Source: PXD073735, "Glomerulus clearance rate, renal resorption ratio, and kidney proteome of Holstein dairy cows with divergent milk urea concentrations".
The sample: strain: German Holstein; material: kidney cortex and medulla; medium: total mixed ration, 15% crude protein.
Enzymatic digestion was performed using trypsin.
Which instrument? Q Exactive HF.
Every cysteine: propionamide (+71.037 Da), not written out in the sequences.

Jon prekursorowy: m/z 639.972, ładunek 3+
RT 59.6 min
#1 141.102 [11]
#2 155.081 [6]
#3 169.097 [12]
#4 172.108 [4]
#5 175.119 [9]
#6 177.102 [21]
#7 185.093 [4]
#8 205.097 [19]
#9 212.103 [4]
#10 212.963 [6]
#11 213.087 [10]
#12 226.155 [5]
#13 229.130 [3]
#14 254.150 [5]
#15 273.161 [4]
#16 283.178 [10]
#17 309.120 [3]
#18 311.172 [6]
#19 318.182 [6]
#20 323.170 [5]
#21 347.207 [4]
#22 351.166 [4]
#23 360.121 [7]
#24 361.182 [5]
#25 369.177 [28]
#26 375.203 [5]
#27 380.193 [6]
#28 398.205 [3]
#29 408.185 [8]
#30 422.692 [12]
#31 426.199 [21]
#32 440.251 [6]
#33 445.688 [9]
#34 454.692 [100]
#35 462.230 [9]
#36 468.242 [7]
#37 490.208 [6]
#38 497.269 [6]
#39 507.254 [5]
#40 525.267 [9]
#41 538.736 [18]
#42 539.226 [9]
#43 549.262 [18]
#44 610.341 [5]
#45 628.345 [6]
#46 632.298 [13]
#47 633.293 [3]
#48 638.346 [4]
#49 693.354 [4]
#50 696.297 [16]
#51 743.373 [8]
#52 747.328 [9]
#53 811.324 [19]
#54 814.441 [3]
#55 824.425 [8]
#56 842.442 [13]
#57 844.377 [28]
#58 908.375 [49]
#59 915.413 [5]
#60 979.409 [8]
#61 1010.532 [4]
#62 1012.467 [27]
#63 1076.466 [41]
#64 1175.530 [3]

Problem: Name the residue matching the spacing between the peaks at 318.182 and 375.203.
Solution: The difference is 57.021, which corresponds to glycine (G), residue mass 57.021.

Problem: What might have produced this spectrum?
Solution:
* GFIGPGVDVPAPDM[Oxidation]STGER 0.99

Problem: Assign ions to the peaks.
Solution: int(PA-CO) 141.10, int(GP) 155.08, int(PA) 169.10, y(1)+ 175.12, a(2)+ 177.10, int(PD-CO) 185.09, b(2)+ 205.10, int(GPG) 212.10, int(PD) 213.09, int(PGV) 254.15, int(GPGV) 311.17, b(3)+ 318.18, a(4)+ 347.21, int(PDM[Oxidation]) 360.12, y(3)+ 361.18, int(PGVD) 369.18, b(4)+ 375.20, y(8)-CH4SO++ 422.69, y(8)-H2O++ 445.69, y(8)++ 454.69, y(4)+ 462.23, int(PGVDV) 468.24, y(9)++ 490.21, y(10)++ 538.74, y(5)+ 549.26, b(7)-H2O+ 610.34, b(7)+ 628.35, y(6)-CH4SO+ 632.30, y(6)+ 696.30, b(8)+ 743.37, y(7)-CH4SO+ 747.33, y(7)+ 811.32, a(9)+ 814.44, b(9)-H2O+ 824.43, b(9)+ 842.44, y(8)-CH4SO+ 844.38, y(8)+ 908.38, y(9)-CH4SO+ 915.41, y(9)+ 979.41, b(11)+ 1010.53, y(10)-CH4SO+ 1012.47, y(10)+ 1076.47, y(11)+ 1175.53

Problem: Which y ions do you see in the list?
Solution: y1, y3, y4, y5, y6, y7, y8, y9, y10 and y11.

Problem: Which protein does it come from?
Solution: Glutamate dehydrogenase 1, mitochondrial (GLUD1, P00366), residues 213 to 231; it is shared, with other genes numbering 1.

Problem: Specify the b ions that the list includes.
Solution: b2, b3, b4, b7, b8, b9 and b11.

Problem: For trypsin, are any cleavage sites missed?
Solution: No missed sites.